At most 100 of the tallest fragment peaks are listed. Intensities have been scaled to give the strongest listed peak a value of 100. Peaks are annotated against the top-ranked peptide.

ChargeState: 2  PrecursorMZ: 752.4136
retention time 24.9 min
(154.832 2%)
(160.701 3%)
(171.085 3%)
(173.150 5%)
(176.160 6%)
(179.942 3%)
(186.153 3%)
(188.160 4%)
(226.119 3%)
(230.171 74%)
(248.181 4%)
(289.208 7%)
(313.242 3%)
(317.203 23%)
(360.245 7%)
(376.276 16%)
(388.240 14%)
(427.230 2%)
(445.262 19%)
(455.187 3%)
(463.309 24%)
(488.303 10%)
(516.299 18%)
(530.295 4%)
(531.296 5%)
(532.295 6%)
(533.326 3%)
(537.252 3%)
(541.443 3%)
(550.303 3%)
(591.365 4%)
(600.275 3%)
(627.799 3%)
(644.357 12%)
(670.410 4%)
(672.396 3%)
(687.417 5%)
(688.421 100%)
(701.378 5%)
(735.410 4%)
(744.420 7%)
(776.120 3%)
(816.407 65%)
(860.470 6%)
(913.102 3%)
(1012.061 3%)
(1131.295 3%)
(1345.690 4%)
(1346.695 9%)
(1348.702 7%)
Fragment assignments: 376.276 y_1 +K(+229.16), 463.309 y_2 +S, 591.365 y_3 +Q, 688.421 y_4 +P, 860.470 y_6 +GD, 317.203 b_1 +(+229.16)-S, 388.240 b_2 +A, 445.262 b_3 +G, 516.299 b_4 +A, 644.357 b_5 +Q, 701.378 b_6 +G, 816.407 b_7 +D, 670.410 y_4-H2O, 289.208 a_1, 360.245 a_2, 488.303 a_4, 226.119 int. PQ, 230.171 cleaved tag
ID: (+229.16)-SAGAQGDPQSK(+229.16)
Reliability: 0.99
Mods: a TMT 6/10/11-plex tag on the N-terminus and a TMT 6/10/11-plex tag on K11 | Chemical formula: C57[13C]8H108N16[15N]2O22 | Theoretical neutral mass: 1502.8095 Da | Error: +2.1 ppm | Explained intensity: 77% | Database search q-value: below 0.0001 | Protein's organism: Mus musculus | Order not shown by the fragments: none

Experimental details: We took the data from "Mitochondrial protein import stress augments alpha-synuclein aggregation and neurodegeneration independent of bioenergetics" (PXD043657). Species: Mus musculus. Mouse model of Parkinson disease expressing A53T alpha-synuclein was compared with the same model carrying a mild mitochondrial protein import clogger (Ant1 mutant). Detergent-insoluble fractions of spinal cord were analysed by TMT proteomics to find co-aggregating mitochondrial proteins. Experimental condition: material: spinal cord, Triton X-100 insoluble fraction; extract: 0.5% Triton X-100 insoluble fraction. Digested with trypsin. These spectra were measured on Orbitrap Fusion Lumos.